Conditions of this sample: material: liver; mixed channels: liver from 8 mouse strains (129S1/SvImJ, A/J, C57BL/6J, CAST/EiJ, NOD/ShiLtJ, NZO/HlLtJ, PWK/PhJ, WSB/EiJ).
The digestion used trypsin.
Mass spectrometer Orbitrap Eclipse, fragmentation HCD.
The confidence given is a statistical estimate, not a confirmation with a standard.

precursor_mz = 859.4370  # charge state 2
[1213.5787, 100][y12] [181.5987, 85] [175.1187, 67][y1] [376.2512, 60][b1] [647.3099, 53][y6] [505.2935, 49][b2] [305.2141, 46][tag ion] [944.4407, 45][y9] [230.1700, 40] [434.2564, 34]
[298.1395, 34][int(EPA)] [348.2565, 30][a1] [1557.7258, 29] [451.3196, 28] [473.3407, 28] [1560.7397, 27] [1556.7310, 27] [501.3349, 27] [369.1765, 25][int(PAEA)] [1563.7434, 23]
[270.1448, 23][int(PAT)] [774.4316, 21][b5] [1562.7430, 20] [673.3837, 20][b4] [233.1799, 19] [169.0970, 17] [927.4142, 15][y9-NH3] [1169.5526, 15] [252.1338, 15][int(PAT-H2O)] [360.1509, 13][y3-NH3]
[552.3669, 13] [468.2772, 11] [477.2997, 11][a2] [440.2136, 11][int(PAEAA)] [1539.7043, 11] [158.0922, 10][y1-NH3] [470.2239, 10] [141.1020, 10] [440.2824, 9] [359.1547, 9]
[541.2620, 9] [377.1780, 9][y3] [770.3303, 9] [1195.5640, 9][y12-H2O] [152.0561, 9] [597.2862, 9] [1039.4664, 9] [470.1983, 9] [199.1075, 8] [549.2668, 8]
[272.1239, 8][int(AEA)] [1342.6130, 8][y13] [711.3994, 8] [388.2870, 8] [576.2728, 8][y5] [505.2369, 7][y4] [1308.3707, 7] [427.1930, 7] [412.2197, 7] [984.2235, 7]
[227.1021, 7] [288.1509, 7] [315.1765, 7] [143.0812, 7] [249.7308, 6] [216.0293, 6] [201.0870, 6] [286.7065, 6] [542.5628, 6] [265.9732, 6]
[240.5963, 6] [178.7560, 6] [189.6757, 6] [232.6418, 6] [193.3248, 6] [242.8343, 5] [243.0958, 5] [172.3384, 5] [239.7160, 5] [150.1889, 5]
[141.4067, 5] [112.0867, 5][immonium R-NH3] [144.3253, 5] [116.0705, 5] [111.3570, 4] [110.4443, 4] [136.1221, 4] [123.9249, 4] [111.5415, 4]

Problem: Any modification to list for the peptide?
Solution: Yes, record a TMTpro tag on the N-terminus.

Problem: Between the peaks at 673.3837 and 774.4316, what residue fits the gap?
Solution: A gap of 101.0479 fits threonine (T), residue mass 101.0477.

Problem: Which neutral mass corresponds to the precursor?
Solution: Neutral mass = 2 × (m/z − 1.00728) = 1716.859 Da.

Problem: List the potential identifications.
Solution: [TMTpro]-AEPATPAEAAQSDR (0.99)